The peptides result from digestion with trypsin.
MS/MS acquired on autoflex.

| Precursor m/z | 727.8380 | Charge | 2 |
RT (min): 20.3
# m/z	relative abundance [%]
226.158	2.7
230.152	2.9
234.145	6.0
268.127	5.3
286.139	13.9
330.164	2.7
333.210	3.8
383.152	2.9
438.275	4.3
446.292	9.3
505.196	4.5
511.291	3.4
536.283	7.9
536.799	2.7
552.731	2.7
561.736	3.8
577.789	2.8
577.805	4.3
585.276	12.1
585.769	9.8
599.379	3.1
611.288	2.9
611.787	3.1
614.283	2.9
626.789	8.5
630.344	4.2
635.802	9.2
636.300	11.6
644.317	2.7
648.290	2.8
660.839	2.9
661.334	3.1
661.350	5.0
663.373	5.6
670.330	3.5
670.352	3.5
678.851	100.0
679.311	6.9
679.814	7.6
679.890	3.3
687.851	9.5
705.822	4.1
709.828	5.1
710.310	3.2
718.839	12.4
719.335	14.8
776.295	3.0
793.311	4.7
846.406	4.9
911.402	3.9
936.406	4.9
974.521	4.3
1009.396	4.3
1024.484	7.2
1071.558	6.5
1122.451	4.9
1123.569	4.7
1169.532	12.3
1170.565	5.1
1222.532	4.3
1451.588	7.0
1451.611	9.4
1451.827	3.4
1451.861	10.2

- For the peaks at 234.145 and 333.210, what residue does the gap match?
  The interval measures 99.065 and matches valine (V), residue mass 99.068.

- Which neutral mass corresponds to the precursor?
  1453.661 Da, calculated as (m/z − 1.00728) × 2.

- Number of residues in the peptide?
  A total of 13 residues.

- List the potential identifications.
  PSTPKS[Phospho]DSELVSK
ID confidence: 98%

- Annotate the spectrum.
  234.145  y2
333.210  y3
446.292  y4
1169.532  y10
585.276  y10++
635.802  y11++
679.311  y12++
286.139  b3
511.291  b5
793.311  b7
1009.396  b9
505.196  b9++
1122.451  b10
561.736  b10++
846.406  y8-H3PO4
974.521  y9-H3PO4
1071.558  y10-H3PO4
536.283  y10-H3PO4++
626.789  y11-H2O++
268.127  b3-H2O
776.295  b7-NH3
911.402  b9-H3PO4
1024.484  b10-H3PO4
552.731  b10-H2O++
1123.569  b11-H3PO4
678.851  precursor-H3PO4++
718.839  precursor-H2O++
719.335  precursor-NH3++
330.164  internal SEL
636.300  y11++ 13C
679.814  y12++ 13C

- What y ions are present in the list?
  y2, y3, y4, y10, y11 and y12.